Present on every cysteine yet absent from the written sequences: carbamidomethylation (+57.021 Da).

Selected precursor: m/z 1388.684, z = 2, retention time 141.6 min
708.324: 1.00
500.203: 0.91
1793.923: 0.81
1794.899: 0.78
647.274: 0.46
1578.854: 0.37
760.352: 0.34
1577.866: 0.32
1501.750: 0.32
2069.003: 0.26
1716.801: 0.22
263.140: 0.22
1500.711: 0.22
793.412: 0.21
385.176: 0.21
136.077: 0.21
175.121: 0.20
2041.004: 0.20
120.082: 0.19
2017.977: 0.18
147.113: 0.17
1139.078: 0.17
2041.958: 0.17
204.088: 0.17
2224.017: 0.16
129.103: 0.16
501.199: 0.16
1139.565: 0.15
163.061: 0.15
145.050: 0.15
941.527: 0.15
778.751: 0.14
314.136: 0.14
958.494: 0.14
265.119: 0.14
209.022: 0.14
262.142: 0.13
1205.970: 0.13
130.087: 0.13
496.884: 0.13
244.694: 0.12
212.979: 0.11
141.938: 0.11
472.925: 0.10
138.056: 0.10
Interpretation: (pyro)-QTTADFLTSLTNPAEREPLPGYEDK (90%)
Mods: cyclisation to pyroglutamate on the N-terminus
Intensity explained: 42%
Order taken from the database: Q1-T3, T8-N12, P13-L19, P20-E23
Peak identities:
| m/z | ion |
|---|---|
| 120.082 | imm F |
| 129.103 | y1-18 |
| 130.087 | y1-17 |
| 136.077 | imm Y |
| 147.113 | y1 |
| 262.142 | y2 |
| 314.136 | b3 |
| 385.176 | b4 |
| 500.203 | b5 |
| 647.274 | b6 |
| 708.324 | y6 |
| 760.352 | b7 |
| 1139.078 | y20^2 |
| 1500.711 | y13 |
| 2069.003 | b19 |

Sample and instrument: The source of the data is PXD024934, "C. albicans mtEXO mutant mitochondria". Sample species: Candida albicans. Experimental condition: material: isolated mitochondria; extract: FASP trypsin digest. The peptides result from digestion with trypsin. Spectra were recorded on LTQ Orbitrap Elite using HCD fragmentation.